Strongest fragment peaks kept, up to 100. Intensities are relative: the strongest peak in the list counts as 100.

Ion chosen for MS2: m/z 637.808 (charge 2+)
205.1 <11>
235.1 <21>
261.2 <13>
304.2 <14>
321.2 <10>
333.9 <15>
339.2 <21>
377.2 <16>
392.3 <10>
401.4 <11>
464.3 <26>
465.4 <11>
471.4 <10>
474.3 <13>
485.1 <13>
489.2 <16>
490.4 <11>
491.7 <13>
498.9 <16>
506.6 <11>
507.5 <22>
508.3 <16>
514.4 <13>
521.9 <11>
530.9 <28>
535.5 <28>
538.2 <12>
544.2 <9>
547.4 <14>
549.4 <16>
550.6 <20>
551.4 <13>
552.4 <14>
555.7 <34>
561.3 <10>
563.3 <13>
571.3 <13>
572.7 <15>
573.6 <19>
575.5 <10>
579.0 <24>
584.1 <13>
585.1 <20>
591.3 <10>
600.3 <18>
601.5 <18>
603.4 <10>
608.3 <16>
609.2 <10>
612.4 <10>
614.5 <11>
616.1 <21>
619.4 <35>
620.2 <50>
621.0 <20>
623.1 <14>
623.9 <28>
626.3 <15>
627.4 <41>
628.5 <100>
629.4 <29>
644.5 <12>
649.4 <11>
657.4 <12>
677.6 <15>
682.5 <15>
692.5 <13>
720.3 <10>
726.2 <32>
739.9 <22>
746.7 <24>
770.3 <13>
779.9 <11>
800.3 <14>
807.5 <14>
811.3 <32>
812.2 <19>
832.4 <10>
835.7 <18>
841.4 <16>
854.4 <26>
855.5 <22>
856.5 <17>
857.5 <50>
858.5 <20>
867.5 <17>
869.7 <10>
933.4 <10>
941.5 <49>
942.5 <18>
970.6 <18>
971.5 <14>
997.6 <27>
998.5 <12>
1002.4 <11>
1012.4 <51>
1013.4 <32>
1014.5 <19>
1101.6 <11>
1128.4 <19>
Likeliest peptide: DFASQVYSVMK (prob. 99%)
Share of listed intensity explained: 28%
Backbone bonds with an ion: 9 of 10
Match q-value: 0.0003
Source protein: Endoplasmin homolog (KP509_32G055000, A0A8T2QTH4)
Neutral mass: 1273.601 Da
Explained peaks: 235.1 = a2, 377.2 = y3, 464.3 = y4, 465.4 = y4 isotope, 627.4 = y5, 628.5 = precursor-H2O++, 726.2 = y6, 811.3 = b7, 812.2 = b7 isotope, 854.4 = y7, 941.5 = y8, 942.5 = y8 isotope, 997.6 = b9, 998.5 = b9 isotope, 1012.4 = y9, 1013.4 = y9 isotope, 1128.4 = b10

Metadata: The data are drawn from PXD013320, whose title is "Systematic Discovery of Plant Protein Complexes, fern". Species: Ceratopteris richardii. The sample: run type: fraction series; material: frond extract; extract: native extract, size exclusion chromatography. The peptides result from digestion with trypsin. Acquired on Orbitrap Fusion. Fragment m/z values are accurate only to about 0.5.